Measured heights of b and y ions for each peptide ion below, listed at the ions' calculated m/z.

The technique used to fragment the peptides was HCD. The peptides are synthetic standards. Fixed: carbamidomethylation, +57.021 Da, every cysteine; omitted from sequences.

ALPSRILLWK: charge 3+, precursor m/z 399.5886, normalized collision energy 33
147.1128:54 = y1
185.1284:28 = b2
280.1837:2 = y4^2
333.1921:39 = y2
414.7763:2 = y6^2
446.2762:9 = y3
458.2924:27 = y7^2
506.8188:100 = y8^2
559.3602:2 = y4
672.4443:1 = y5
828.5454:1 = y6
915.5775:6 = y7

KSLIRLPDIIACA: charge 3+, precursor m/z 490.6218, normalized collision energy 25
216.1343:1 = b2
250.0856:23 = y2
321.1227:5 = y3
434.2068:1 = y4
442.3024:1 = b4
462.2873:6 = b8^2
518.8293:26 = b9^2
575.3713:49 = b10^2
598.4035:1 = b5
610.8899:100 = b11^2
690.9052:27 = b12^2
711.4875:1 = b6
923.5673:1 = b8
1036.6514:2 = b9
1149.7354:1 = b10
1220.7725:1 = b11

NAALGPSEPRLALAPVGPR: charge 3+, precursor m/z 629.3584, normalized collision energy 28
175.1190:1 = y1
186.0873:22 = b2
257.1244:25 = b3
263.1608:1 = y5^2
370.2085:4 = b4
427.2299:2 = b5
525.3143:2 = y5
573.8589:12 = y11^2
596.3515:1 = y6
611.3148:1 = b7
638.3802:1 = y12^2
681.8962:2 = y13^2
709.4355:1 = y7
730.4226:35 = y14^2
758.9333:100 = y15^2
815.4754:62 = y16^2
850.9940:42 = y17^2
856.4781:1 = b18^2
886.5125:2 = y18^2
893.5567:1 = y9

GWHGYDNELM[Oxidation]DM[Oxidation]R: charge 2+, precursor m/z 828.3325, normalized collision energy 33
175.1190:18 = y1
244.1080:8 = b2
322.1544:75 = y2
381.1670:100 = b3
437.1813:8 = y3
438.1884:38 = b4
584.2167:6 = y4
601.2518:16 = b5
697.3008:9 = y5
706.7821:69 = y11^2
716.2787:22 = b6
799.8218:1 = y12^2
826.3433:3 = y6
830.3217:5 = b7
940.3863:14 = y7
959.3642:10 = b8
1055.4132:11 = y8
1072.4482:7 = b9
1218.4766:10 = y9
1219.4836:5 = b10
1275.4980:32 = y10
1334.5106:8 = b11
1412.5569:3 = y11

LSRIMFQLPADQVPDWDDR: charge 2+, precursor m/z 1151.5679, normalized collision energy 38
175.1190:68 = y1
290.1459:100 = y2
357.2245:15 = b3
591.2521:80 = y4
803.3318:22 = y6
876.4760:7 = b7
902.4003:5 = y7
989.5601:15 = b8
1030.4589:32 = y8
1272.6769:52 = b11
1313.5757:20 = y11
1499.8040:5 = b13

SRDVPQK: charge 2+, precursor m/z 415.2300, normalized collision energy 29
147.1128:29 = y1
244.1404:1 = b2
275.1714:2 = y2
278.1479:15 = b5^2
359.1674:35 = b3
372.2242:14 = y3
458.2358:100 = b4
471.2926:5 = y4
555.2885:7 = b5
683.3471:42 = b6

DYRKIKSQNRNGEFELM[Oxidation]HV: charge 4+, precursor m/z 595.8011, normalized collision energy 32
118.0863:32 = y1
255.1452:70 = y2
338.6925:8 = b5^2
396.1915:4 = y6^2
402.1806:7 = y3
402.7400:44 = b6^2
446.2560:6 = b7^2
515.2646:14 = y4
530.6096:30 = b13^3
563.2936:31 = b4
567.3067:100 = b9^2
579.6324:23 = b14^3
622.6466:92 = b15^3
644.3073:10 = y5
649.3353:10 = y16^3
660.3413:63 = b16^3
676.3777:11 = b5
681.3170:6 = y11^2
709.3531:39 = b17^3
788.8622:23 = y13^2
791.3756:8 = y6
795.4108:30 = b13^2
868.9450:7 = b14^2
933.4663:42 = b15^2
990.0083:13 = b16^2
1063.5260:5 = b17^2